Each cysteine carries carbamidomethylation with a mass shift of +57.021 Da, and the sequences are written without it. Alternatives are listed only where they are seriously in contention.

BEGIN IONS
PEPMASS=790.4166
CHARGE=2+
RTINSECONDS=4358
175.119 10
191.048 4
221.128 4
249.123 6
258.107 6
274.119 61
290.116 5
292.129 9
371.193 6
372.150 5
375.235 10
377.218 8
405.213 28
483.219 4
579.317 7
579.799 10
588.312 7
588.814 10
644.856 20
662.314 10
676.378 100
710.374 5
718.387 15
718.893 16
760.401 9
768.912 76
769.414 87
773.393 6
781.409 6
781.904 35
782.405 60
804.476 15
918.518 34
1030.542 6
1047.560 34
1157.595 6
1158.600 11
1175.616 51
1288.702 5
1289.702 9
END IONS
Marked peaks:
  175.119 y1
  375.235 y3
  676.378 y6
  804.476 y7
  918.518 y8
  1047.560 y9
  1175.616 y10
  588.312 y10^2
  1288.702 y11
  644.856 y11^2
  718.387 y12^2
  292.129 b2
  405.213 b3
  662.314 b5
  1030.542 y9-17
  1158.600 y10-17
  579.799 y10-17^2
  274.119 b2-18
  377.218 a3
  781.409 precursor-18^2
  781.904 precursor-17^2
  258.107 int. QE
  371.193 int. IQE
  372.150 int. QEN
  588.814 y10^2 M+1
  718.893 y12^2 M+1
  782.405 precursor-17^2 M+1
Candidate: [+43.0058]-TFIQENKPGFSLR (confidence 0.90)
Molecular formula: C71H110N20O21; Theoretical neutral mass: 1578.8154 Da; Mass error: +2.0 ppm; Backbone bonds with an ion: 9 of 12; Observed mass: 1578.819 Da; Order taken from the database: P8-F10, S11-L12

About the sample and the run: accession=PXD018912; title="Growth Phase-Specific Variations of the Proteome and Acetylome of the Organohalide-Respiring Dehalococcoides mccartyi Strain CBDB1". The sample analysed here came from Dehalococcoides mccartyi CBDB1. The study examines how the proteome and the lysine acetylome of the organohalide-respiring bacterium Dehalococcoides mccartyi strain CBDB1 change across growth phases when it grows on 1,2,3-trichlorobenzene. Triplicate cultures were harvested in exponential and stationary phase. A second experiment also covered the inoculum and a control culture without electron acceptor, alongside transcript quantification of reductive dehalogenase genes. Sample details: strain: CBDB1; material: cells; medium: carbonate-buffered synthetic medium with acetate, hydrogen and 1,2,3-trichlorobenzene. The peptides result from digestion with trypsin.